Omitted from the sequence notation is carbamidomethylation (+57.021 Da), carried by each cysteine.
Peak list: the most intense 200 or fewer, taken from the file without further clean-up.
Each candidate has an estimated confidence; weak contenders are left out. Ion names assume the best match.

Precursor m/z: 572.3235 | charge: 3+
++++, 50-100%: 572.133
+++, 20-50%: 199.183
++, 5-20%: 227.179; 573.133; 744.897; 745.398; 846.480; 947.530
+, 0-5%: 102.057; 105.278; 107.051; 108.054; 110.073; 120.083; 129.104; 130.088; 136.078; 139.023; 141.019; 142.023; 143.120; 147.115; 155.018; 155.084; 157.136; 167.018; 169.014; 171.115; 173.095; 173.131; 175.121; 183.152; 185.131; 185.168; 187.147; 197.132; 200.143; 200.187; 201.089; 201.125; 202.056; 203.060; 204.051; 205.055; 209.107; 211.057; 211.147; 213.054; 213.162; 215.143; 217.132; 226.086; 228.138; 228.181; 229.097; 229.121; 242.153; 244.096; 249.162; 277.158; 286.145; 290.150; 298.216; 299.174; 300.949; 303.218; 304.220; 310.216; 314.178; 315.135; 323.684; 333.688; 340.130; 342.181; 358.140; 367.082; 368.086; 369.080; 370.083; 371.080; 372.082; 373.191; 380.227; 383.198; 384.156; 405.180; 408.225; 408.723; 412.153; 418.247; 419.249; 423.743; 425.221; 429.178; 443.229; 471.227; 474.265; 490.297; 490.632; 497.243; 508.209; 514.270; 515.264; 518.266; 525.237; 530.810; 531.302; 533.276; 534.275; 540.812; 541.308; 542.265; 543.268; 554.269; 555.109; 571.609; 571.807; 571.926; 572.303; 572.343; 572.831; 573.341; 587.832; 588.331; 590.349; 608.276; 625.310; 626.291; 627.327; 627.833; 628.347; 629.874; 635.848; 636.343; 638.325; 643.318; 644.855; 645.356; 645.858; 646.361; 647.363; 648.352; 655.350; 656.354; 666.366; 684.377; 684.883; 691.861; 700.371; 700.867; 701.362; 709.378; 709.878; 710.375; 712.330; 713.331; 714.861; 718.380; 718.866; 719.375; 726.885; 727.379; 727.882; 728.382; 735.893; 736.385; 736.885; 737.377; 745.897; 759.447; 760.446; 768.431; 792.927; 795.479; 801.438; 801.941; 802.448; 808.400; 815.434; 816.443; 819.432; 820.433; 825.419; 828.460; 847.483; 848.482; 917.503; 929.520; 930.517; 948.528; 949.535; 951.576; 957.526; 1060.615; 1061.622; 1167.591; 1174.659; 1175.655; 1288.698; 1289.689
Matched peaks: 102.057 [immonium E], 129.104 [y1-H2O], 130.088 [y1-NH3], 147.115 [y1], 157.136 [int(LA-CO)], 173.095 [int(AE-CO)], 173.131 [int(SL-CO)], 185.131 [int(LA)], 187.147 [int(LT-CO)], 197.132 [int(LT-H2O)], 199.183 [a2], 200.143 [int(NL-CO)], 200.187 [a2 isotope], 201.089 [int(AE)], 201.125 [int(SL)], 215.143 [int(LT)], 226.086 [int(EN-H2O)], 227.179 [b2], 228.138 [int(NL)], 228.181 [b2 isotope], 229.097 [int(NN)], 229.121 [int(ID)], 244.096 [int(EN)], 298.216 [b3], 303.218 [y2], 304.220 [y2 isotope], 314.178 [int(LAE)], 315.135 [int(AEN)], 323.684 [y5²⁺], 340.130 [int(ENN-H2O)], 342.181 [int(NNL)], 358.140 [int(ENN)], 380.227 [y6²⁺], 418.247 [y3], 419.249 [y3 isotope], 423.743 [y7²⁺], 429.178 [int(AENN)], 443.229 [int(NNLT)], 471.227 [int(ENNL)], 474.265 [y8²⁺], 515.264 [y4-H2O], 530.810 [y9²⁺], 533.276 [y4], 534.275 [y4 isotope], 541.308 [b5], 587.832 [y10²⁺], 588.331 [y10²⁺ isotope], 628.347 [y5-H2O], 635.848 [y11-H2O²⁺], 636.343 [y11-NH3²⁺], 638.325 [b6-NH3], 644.855 [y11²⁺], 645.356 [y11²⁺ isotope], 645.858 [y11²⁺ 2nd isotope], 646.361 [y5], 647.363 [y5 isotope], 655.350 [b6], 656.354 [b6 isotope], 700.371 [y12-H2O²⁺], 700.867 [y12-NH3²⁺], 709.378 [y12²⁺], 709.878 [y12²⁺ isotope], 710.375 [y12²⁺ 2nd isotope], 735.893 [y13-H2O²⁺], 736.385 [y13-NH3²⁺], 736.885 [y13-NH3²⁺ isotope], 744.897 [y13²⁺], 745.398 [y13²⁺ isotope], 745.897 [y13²⁺ 2nd isotope], 759.447 [y6], 760.446 [y6 isotope], 768.431 [b7], 792.927 [y14-NH3²⁺], 801.438 [y14²⁺], 801.941 [y14²⁺ isotope], 802.448 [y14²⁺ 2nd isotope], 846.480 [y7], 847.483 [y7 isotope], 848.482 [y7 2nd isotope], 929.520 [y8-H2O], 930.517 [y8-H2O isotope], 947.530 [y8], 948.528 [y8 isotope], 949.535 [y8 2nd isotope], 1060.615 [y9], 1061.622 [y9 isotope], 1174.659 [y10], 1175.655 [y10 isotope], 1288.698 [y11]
Proposed peptide: LLAENNLTSLIDDRK - almost certain, 99%
Modified residues: none | Chemical formula: C73H127N21O26 | Precursor error: +13.1 ppm | Bond coverage: 14 of 14 | From protein: Proline--tRNA ligase (proS, A0A2X0R1A9) | Location: 495-509 | Species: Brochothrix thermosphacta | Precursor neutral mass: 1713.949 Da

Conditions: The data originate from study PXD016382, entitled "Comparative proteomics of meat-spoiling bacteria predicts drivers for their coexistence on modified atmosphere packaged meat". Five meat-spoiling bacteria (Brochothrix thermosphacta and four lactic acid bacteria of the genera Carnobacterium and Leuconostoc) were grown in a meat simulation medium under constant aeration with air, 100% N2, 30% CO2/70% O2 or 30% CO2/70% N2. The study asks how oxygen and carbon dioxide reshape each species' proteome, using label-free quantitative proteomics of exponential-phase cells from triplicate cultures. Sample conditions: material: bacterial cells; medium: meat simulation medium; time: exponential growth phase. Protease used: trypsin. MS/MS on Q Exactive HF-X, fragmentation by HCD.